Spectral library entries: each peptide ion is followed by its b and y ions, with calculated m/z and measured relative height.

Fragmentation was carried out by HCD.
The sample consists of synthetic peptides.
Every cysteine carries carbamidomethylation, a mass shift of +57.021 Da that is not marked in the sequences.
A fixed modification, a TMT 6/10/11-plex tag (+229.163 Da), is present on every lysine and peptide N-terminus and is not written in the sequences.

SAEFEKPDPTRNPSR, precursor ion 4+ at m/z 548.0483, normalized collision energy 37
1) 175.119 -> I=7 = y1
2) 317.202 -> I=1 = b1
3) 359.204 -> I=3 = y3
4) 388.239 -> I=2 = b2
5) 414.228 -> I=100 = y7++
6) 466.267 -> I=1 = y10+++
7) 473.247 -> I=3 = y4
8) 517.282 -> I=5 = b3
9) 520.268 -> I=1 = y9++
10) 575.829 -> I=9 = b6++
11) 664.350 -> I=3 = b4
12) 672.358 -> I=4 = b14+++
13) 681.869 -> I=67 = b8++
14) 793.393 -> I=4 = b5

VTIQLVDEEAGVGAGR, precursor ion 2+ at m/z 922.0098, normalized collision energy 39
1) 175.119 -> I=30 = y1
2) 232.140 -> I=8 = y2
3) 329.239 -> I=100 = b1
4) 360.199 -> I=13 = y4
5) 430.286 -> I=86 = b2
6) 459.267 -> I=10 = y5
7) 516.289 -> I=13 = y6
8) 543.370 -> I=36 = b3
9) 587.326 -> I=55 = y7
10) 671.429 -> I=73 = b4
11) 716.369 -> I=26 = y8
12) 784.513 -> I=46 = b5
13) 845.411 -> I=98 = y9
14) 883.581 -> I=21 = b6
15) 960.438 -> I=25 = y10
16) 998.608 -> I=28 = b7
17) 1059.506 -> I=30 = y11
18) 1127.651 -> I=8 = b8
19) 1172.591 -> I=35 = y12
20) 1256.694 -> I=9 = b9
21) 1300.649 -> I=29 = y13
22) 1384.752 -> I=8 = b11
23) 1413.733 -> I=24 = y14
24) 1514.781 -> I=40 = y15

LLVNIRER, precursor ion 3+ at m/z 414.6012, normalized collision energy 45
1) 175.119 -> I=69 = y1
2) 287.177 -> I=1 = y4++
3) 304.162 -> I=17 = y2
4) 343.254 -> I=100 = b1
5) 344.198 -> I=1 = y5++
6) 393.733 -> I=3 = y6++
7) 450.275 -> I=5 = y7++
8) 456.338 -> I=53 = b2
9) 460.263 -> I=1 = y3
10) 534.342 -> I=2 = b7++
11) 555.407 -> I=10 = b3
12) 669.450 -> I=5 = b4
13) 687.390 -> I=2 = y5
14) 786.458 -> I=2 = y6
15) 899.542 -> I=1 = y7

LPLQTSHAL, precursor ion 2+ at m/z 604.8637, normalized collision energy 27
1) 203.139 -> I=2 = y2
2) 340.198 -> I=18 = y3
3) 343.254 -> I=20 = b1
4) 427.230 -> I=6 = y4
5) 503.798 -> I=81 = b7++
6) 528.278 -> I=4 = y5
7) 539.316 -> I=100 = b8++
8) 553.391 -> I=5 = b3
9) 656.336 -> I=1 = y6
10) 681.450 -> I=9 = b4
11) 782.497 -> I=9 = b5
12) 866.473 -> I=12 = y8
13) 869.529 -> I=30 = b6
14) 1006.588 -> I=1 = b7

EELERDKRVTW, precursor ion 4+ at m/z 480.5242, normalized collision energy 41
1) 205.097 -> I=19 = y1
2) 306.145 -> I=9 = y2
3) 359.213 -> I=48 = b1
4) 397.238 -> I=6 = y7+++
5) 440.252 -> I=6 = y8+++
6) 443.745 -> I=7 = b5++
7) 453.594 -> I=6 = b7+++
8) 459.790 -> I=26 = y5++
9) 477.947 -> I=6 = y9+++
10) 488.255 -> I=100 = b2
11) 501.259 -> I=28 = b6++
12) 505.628 -> I=8 = b8+++
13) 517.303 -> I=12 = y6++
14) 520.961 -> I=8 = y10+++
15) 561.314 -> I=6 = y4
16) 601.339 -> I=30 = b3
17) 659.875 -> I=3 = y8++
18) 679.888 -> I=10 = b7++
19) 730.382 -> I=18 = b4
20) 757.938 -> I=4 = b8++
21) 780.938 -> I=5 = y10++
22) 1001.510 -> I=3 = b6

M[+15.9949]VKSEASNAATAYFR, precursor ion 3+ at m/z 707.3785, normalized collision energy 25
1) 175.119 -> I=50 = y1
2) 525.307 -> I=100 = b5++
3) 560.825 -> I=50 = b6++
4) 696.881 -> I=100 = b9++
5) 818.442 -> I=100 = b12++
6) 872.465 -> I=50 = y14++
7) 899.974 -> I=50 = b13++
8) 1071.522 -> I=50 = y10

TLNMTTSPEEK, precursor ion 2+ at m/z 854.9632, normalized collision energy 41
1) 331.218 -> I=98 = b1
2) 376.276 -> I=61 = y1
3) 444.302 -> I=45 = b2
4) 505.318 -> I=38 = y2
5) 558.345 -> I=100 = b3
6) 576.294 -> I=4 = y8++
7) 634.361 -> I=6 = y3
8) 689.385 -> I=38 = b4
9) 731.414 -> I=82 = y4
10) 790.433 -> I=32 = b5
11) 818.446 -> I=30 = y5
12) 891.481 -> I=17 = b6
13) 919.493 -> I=15 = y6
14) 978.513 -> I=11 = b7
15) 1020.541 -> I=10 = y7
16) 1151.582 -> I=5 = y8
17) 1204.608 -> I=3 = b9
18) 1265.625 -> I=4 = y9
19) 1333.651 -> I=2 = b10
20) 1378.708 -> I=2 = y10